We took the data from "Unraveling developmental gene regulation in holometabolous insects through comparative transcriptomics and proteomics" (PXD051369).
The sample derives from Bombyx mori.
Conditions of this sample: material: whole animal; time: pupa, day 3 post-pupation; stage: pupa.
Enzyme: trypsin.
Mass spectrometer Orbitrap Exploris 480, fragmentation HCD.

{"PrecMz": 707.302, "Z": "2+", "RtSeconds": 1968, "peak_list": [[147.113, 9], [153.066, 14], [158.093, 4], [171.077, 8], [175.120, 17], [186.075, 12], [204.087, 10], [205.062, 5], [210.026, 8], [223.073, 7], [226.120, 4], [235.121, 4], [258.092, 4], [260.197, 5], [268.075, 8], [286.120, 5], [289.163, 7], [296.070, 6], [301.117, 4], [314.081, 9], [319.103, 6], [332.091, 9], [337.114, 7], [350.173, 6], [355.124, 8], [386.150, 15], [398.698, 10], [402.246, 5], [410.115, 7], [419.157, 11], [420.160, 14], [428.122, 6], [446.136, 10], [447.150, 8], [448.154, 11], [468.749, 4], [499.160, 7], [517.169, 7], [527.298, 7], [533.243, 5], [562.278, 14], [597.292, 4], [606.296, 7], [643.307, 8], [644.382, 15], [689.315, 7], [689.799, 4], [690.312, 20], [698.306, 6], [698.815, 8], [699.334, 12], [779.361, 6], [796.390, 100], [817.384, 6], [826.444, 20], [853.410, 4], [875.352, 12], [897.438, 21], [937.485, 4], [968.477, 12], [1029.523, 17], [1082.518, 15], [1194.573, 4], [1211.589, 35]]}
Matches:
  [Acetyl]-EC[Carbamidomethyl]NATPHC[Carbamidomethyl]INR (85%)
Mods: acetylation on the N-terminus, carbamidomethylation on C2 and carbamidomethylation on C8
Monoisotopic mass: 1412.5925 Da
Share of listed intensity explained: 43%
Cleavages seen: 9 of 10
Measured neutral mass: 1412.589 Da
Residues the ladder does not order: E1-C2
Assignments:
- y1, 175.120
- y2, 289.163
- y3, 402.246
- y4, 562.278
- y5, 699.334
- y5++, 350.173
- y6, 796.390
- y6++, 398.698
- y7, 897.438
- y8, 968.477
- y9, 1082.518
- b2, 332.091
- b3, 446.136
- b4, 517.169
- y1-NH3, 158.093
- y6-NH3, 779.361
- b2-H2O, 314.081
- b3-H2O, 428.122
- b4-H2O, 499.160
- precursor-H2O++, 698.306
- int(PH), 235.121